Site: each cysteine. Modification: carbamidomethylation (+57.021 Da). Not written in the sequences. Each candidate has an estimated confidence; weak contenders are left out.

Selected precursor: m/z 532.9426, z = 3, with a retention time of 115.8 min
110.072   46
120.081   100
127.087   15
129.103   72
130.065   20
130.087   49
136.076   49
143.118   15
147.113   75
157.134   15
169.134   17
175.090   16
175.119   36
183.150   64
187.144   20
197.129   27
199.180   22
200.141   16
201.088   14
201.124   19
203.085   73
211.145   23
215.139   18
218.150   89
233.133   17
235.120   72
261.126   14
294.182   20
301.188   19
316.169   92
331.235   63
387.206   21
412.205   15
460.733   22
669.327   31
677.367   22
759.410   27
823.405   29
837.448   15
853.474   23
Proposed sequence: PHITIDPPGDLM[Oxidation]FK (fair); PHISIEPPGDLM[Oxidation]FK (speculative)
The fragments do not clearly separate these candidates.
Fragment assignments, taking the likeliest candidate:
110.072   46 = H immonium
120.081   100 = F immonium
127.087   15 = unassigned
129.103   72 = y1-H2O
130.065   20 = unassigned
130.087   49 = y1-NH3
136.076   49 = unassigned
143.118   15 = unassigned
147.113   75 = y1
157.134   15 = unassigned
169.134   17 = unassigned
175.090   16 = unassigned
175.119   36 = unassigned
183.150   64 = unassigned
187.144   20 = unassigned
197.129   27 = unassigned
199.180   22 = unassigned
200.141   16 = unassigned
201.088   14 = unassigned
201.124   19 = unassigned
203.085   73 = unassigned
211.145   23 = unassigned
215.139   18 = unassigned
218.150   89 = unassigned
233.133   17 = unassigned
235.120   72 = b2
261.126   14 = unassigned
294.182   20 = y2
301.188   19 = unassigned
316.169   92 = unassigned
331.235   63 = unassigned
387.206   21 = unassigned
412.205   15 = y7++
460.733   22 = y8++
669.327   31 = y5
677.367   22 = b6
759.410   27 = y7-CH4SO
823.405   29 = y7
837.448   15 = unassigned
853.474   23 = unassigned

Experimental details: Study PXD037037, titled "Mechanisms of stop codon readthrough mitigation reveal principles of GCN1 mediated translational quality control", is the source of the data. The study's record names Caenorhabditis elegans and Homo sapiens. Protease used: trypsin. Tandem mass spectra were obtained on Q Exactive HF by means of HCD fragmentation.